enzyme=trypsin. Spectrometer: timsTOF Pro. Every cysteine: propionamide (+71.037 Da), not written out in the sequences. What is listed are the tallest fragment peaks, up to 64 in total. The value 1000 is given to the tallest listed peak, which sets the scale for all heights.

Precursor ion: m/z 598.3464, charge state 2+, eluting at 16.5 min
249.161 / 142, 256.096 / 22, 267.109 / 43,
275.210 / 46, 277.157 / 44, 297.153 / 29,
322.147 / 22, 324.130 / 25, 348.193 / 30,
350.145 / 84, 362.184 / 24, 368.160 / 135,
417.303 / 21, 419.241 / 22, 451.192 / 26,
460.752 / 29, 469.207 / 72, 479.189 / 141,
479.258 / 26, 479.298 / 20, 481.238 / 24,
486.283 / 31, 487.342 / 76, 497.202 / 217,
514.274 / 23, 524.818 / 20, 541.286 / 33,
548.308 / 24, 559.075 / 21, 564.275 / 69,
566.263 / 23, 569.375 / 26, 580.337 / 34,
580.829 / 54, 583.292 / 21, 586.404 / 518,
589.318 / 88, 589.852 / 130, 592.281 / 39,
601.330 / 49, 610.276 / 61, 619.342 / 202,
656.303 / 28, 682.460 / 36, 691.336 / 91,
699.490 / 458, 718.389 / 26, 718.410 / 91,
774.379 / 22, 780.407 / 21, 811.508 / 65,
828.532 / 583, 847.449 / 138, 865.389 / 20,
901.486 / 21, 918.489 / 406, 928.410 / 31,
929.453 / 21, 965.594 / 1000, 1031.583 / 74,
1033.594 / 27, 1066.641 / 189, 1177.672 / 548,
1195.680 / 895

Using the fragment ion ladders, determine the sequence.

Precursor neutral mass is 1194.678 Da (m/z 598.3464, charge state 2+).

y series | from C-terminus | start H2O + H+ (19.018):
y 487.342: +468.324 = unidentified residues
y 586.404: +99.062 = V
y 699.490: +113.086 = L/I
y 828.532: +129.042 = E
y 965.594: +137.062 = H
y 1066.641: +101.047 = T
From the final y ion to the full peptide (MH+): 129.04 = E

b series, N-terminal end first, starting from the mass of a proton (1.007):
b 368.160: +367.153 = unidentified residues
b 497.202: +129.042 = E
b 610.276: +113.074 = L/I

These steps get as far as ETHELV(468.324 Da), leaving the gaps open. Any L could be I.

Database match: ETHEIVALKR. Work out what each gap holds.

468.324 Da is ALKR, whose residues add up to 468.317.
Its calculated mass is 1194.672 Da, and the precursor gives 1194.678.

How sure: 0.99
Identified fragments:
267.109 → internal-HE
350.145 → b3-H2O+
368.160 → b3+
469.207 → a4+
479.189 → b4-H2O+
487.342 → y4+
497.202 → b4+
524.818 → y9-H2O++
569.375 → y5-NH3+
586.404 → y5+
592.281 → b5-H2O+
610.276 → b5+
682.460 → y6-NH3+
691.336 → b6-H2O+
699.490 → y6+
811.508 → y7-NH3+
828.532 → y7+
965.594 → y8+
1066.641 → y9+
1195.680 → precursor+